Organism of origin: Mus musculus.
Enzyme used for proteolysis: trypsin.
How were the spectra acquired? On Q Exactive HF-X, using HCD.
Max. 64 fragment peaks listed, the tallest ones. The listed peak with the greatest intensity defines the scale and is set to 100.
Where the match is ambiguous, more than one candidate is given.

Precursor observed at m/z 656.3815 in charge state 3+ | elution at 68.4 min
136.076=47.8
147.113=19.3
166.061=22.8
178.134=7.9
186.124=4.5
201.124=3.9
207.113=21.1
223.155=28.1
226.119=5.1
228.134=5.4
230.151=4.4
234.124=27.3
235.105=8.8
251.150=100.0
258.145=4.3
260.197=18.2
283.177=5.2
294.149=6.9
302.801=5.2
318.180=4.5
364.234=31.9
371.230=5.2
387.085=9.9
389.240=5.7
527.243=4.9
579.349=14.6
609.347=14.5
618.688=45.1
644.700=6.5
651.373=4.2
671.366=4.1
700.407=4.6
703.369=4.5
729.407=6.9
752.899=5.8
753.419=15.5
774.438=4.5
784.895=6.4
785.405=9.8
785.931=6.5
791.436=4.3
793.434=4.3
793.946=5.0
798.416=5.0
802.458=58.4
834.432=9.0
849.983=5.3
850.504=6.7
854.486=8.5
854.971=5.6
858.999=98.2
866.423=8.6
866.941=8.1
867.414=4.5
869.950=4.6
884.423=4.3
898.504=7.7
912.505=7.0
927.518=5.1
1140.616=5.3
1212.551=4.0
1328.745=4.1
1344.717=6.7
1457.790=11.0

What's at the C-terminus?
K (lysine).

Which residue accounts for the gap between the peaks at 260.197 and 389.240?
The residue mass of glutamate (E) is 129.043, which matches the gap of 129.043.

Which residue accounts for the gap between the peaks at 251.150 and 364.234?
Spacing 113.084 -> leucine or isoleucine (L/I), residue mass 113.084.

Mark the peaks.
* 251.150 = b2
* 858.999 = y14++
* 802.458 = y13++
* 618.688 = y15+++
* 364.234 = b3
* 223.155 = a2
* 147.113 = y1
* 260.197 = y2
* 579.349 = y9++
* 389.240 = y3
* 371.230 = y3-H2O
* 793.946 = y13-NH3++
* 700.407 = y11++
* 318.180 = int(LGF)
* 230.151 = int(EK-CO)
* 258.145 = int(EK)

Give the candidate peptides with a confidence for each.
LHLGFIEIREKLEELK
Confidence: 0.99
Runners-up: nothing close